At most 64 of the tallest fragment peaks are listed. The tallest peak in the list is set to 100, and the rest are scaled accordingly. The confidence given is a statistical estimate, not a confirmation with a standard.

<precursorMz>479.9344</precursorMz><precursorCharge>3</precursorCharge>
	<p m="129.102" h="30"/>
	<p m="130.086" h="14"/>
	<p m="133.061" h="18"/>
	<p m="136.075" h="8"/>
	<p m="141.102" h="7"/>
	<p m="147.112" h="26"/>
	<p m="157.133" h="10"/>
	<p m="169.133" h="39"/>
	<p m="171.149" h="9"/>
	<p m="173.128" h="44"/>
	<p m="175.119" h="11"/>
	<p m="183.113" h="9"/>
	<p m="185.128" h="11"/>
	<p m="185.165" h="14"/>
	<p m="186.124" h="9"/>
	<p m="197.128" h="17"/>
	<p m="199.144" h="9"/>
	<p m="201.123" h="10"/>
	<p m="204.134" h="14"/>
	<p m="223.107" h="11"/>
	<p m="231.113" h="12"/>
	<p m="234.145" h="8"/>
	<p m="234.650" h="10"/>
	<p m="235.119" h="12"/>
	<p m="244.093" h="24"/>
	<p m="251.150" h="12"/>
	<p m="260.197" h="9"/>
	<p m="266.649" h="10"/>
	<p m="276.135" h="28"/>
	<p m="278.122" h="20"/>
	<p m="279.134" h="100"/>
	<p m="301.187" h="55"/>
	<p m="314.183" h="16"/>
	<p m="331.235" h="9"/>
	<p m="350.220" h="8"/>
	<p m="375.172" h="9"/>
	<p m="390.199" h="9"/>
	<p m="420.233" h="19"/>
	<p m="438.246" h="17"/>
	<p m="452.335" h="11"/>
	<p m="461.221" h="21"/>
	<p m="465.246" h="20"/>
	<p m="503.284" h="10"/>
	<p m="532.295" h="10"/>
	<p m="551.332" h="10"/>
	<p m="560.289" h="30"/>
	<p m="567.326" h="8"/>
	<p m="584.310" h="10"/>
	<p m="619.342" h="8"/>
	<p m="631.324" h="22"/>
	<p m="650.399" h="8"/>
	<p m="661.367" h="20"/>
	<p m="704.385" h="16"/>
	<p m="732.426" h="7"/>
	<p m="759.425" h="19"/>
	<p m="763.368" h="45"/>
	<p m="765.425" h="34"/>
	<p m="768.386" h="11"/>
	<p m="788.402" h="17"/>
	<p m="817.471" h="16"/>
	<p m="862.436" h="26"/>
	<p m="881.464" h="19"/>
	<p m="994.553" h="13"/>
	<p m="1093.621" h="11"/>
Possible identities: {"[+57.0215]-KQM[+15.9949]VIDVLHPGK": "85%", "other": "15%"}
PTMs: carbamidomethylation on the N-terminus and oxidation on M3
Formula: C63H108N18O18S
Cleavages seen: 11 of 11
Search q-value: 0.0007
Protein match: Small ribosomal subunit protein eS24 (Rps24, P62849)
Position in protein: 21-32
Organism: Mus musculus
Matched peaks: y1-H2O+ (129.102), y1-NH3+ (130.086), y1+ (147.112), b1+ (186.124), y2+ (204.134), b3++ (231.113), y3+ (301.187), b2+ (314.183), int. VLH (350.220), int. QM[+15.9949]V (375.172), y4-H2O+ (420.233), y4+ (438.246), b3+ (461.221), int. DVLH (465.246), a4+ (532.295), y5+ (551.332), b4+ (560.289), y6+ (650.399), y7+ (765.425), b6+ (788.402)

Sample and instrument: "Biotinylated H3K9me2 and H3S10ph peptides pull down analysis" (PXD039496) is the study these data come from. Sample from Mus musculus. Proteolysis was carried out with trypsin. Spectrometer: Orbitrap Fusion Lumos. Processing: isotope clusters collapsed and converted to charge 1; other peaks left as measured.